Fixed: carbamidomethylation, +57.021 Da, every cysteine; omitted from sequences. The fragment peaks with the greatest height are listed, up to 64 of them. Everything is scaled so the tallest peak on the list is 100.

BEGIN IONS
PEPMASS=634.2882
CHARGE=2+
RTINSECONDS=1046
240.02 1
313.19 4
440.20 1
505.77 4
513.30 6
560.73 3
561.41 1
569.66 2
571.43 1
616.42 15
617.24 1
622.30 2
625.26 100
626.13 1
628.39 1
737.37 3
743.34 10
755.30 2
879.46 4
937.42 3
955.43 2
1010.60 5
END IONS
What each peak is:
313.19  y2+ +QR(+10)
513.30  y4+ +AE
743.34  y6+ +DD
879.46  y7+ +K(+8)
1010.60  y8+ +M
505.77  y8++
755.30  b6+
955.43  b8+ +AE
560.73  y9-H2O++
622.30  b5-H2O+
737.37  b6-H2O+
937.42  b8-H2O+
625.26  precursor-H2O++
Top candidate: EQMK(+8)DDAEQR(+10) (0.99)
PTMs: a heavy SILAC label on K4 and a heavy SILAC label on R10 | Bonds covered: 5 of 9 | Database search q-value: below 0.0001 | From protein: Trigger factor (tig, A6QHK9) | Protein positions: 347-356 | Protein's organism: Staphylococcus aureus

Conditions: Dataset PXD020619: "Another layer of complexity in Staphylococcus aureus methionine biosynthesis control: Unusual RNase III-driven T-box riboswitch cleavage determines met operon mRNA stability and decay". The sample was taken from Staphylococcus aureus subsp. aureus str. Newman. Protease: trypsin. Precursor fragmentation: CID. Fragment m/z values are accurate only to about 0.5.